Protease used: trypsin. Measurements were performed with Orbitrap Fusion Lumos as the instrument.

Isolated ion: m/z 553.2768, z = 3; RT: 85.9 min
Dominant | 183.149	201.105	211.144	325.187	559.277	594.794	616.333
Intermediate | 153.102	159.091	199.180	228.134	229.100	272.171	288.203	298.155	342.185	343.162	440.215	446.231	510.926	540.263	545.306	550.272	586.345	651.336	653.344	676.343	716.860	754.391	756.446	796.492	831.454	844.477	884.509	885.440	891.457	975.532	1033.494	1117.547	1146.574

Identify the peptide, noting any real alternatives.
* GAPMLAPEHTLMSFR, probability 99%

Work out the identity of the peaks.
540.263 -> y4; 653.344 -> y5; 754.391 -> y6; 891.457 -> y7; 446.231 -> y7++; 1117.547 -> y9; 559.277 -> y9++; 594.794 -> y10++; 651.336 -> y11++; 716.860 -> y12++; 550.272 -> y9-H2O++; 342.185 -> internal PML

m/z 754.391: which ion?
The peak at m/z 754.391 is assigned to y6, which represents the last 6 residues (TLMSFR), charge 1+.

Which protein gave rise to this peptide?
Glycerophosphodiester phosphodiesterase domain-containing protein 5 (GDPD5, Q8WTR4), residues 235 to 249.

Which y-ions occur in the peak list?
y4, y5, y6, y7, y9, y10, y11 and y12.